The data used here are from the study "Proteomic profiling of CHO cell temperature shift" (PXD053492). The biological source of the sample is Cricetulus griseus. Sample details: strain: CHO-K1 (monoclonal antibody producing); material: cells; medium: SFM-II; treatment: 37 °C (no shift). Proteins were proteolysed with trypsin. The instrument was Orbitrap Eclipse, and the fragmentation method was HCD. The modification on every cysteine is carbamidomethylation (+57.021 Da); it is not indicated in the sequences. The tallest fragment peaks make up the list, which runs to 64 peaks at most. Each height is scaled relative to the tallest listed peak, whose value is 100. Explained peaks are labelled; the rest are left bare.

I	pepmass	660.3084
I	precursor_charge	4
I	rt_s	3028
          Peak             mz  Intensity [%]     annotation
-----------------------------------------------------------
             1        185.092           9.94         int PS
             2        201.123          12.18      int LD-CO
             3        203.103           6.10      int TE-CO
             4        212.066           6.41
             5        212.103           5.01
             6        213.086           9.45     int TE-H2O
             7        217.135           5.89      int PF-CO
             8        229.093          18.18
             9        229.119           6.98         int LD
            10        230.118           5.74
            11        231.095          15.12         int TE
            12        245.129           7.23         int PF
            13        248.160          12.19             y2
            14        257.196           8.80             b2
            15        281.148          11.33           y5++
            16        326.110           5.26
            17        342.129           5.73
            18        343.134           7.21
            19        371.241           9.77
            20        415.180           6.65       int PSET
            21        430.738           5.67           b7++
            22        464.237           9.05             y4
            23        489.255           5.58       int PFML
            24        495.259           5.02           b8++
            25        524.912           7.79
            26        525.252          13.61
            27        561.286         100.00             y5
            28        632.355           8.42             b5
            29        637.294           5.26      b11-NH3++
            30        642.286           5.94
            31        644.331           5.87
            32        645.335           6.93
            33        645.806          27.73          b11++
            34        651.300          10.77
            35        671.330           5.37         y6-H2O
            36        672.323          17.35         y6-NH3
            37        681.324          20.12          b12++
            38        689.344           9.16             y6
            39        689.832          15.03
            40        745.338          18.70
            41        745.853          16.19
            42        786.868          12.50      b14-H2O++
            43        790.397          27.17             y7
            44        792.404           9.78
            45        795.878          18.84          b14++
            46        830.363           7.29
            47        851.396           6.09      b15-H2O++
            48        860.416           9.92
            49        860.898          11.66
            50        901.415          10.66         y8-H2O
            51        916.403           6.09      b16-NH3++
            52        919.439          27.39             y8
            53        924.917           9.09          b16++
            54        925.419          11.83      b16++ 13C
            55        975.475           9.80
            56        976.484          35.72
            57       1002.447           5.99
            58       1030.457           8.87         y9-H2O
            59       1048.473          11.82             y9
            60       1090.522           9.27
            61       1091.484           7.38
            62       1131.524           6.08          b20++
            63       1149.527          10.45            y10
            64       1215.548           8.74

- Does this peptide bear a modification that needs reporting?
  The answer is no.

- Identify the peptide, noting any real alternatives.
  KKPFMLDEEGDAQTEETQPSETK - confident

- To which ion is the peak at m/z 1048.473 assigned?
  m/z 1048.473, ion y9, the last 9 residues (EETQPSETK), charge 1+.

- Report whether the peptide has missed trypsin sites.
  1; cleavage was missed after K1.

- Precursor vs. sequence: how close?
  Expected m/z 660.3102; deviation -2.7 ppm.